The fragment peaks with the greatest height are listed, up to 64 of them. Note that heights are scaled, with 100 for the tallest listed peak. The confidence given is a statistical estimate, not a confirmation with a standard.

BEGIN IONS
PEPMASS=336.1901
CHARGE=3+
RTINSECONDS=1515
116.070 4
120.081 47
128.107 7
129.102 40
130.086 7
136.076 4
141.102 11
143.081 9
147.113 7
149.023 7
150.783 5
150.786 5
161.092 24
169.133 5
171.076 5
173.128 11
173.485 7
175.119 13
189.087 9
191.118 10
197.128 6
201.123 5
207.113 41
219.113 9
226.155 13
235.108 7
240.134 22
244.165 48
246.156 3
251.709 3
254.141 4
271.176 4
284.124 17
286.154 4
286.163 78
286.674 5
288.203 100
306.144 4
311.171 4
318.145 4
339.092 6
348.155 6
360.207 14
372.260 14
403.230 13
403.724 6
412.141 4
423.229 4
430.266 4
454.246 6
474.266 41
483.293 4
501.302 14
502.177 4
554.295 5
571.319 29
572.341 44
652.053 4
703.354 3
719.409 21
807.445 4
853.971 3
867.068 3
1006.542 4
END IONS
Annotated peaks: y1+ +K at 147.113, y2+ +P at 244.165, y3+ +K at 372.260, y4+ +E at 501.302, y5+ +A at 572.341, y5++ at 286.674, y6+ +F at 719.409, y6++ at 360.207, y7++ +S at 403.724, y8++ +T at 454.246, b2+ +VT at 201.123, y1-H2O+ at 129.102, y1-NH3+ at 130.086, y2-H2O+ at 226.155, y4-H2O+ at 483.293, a2+ at 173.128, int. SFA at 306.144, int. FAE at 348.155, immonium F at 120.081
Candidate peptides:
1. VTSFAEKPK (confidence 99%)
Monoisotopic mass: 1005.5495 Da
Precursor error: -1.0 ppm
Share of listed intensity explained: 36%
Cleavages seen: 8 of 8
Source protein: Glucose-1-phosphate adenylyltransferase (CHLRE_13g567950v5, A0A2K3CZF3)
Protein positions: 254-262
Observed mass: 1005.548 Da
Residues whose order the peaks leave open: none

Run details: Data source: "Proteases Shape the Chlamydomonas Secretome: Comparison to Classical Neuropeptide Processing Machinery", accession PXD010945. The sample was prepared from Chlamydomonas reinhardtii. Soluble mating secretome separated by SDS-PAGE, gel slices in-gel digested with trypsin; nanoUPLC C18 reversed-phase, 3-35% acetonitrile gradient, Orbitrap Fusion DDA; Mascot search. The enzyme used for digestion was trypsin. Acquired on Orbitrap Fusion.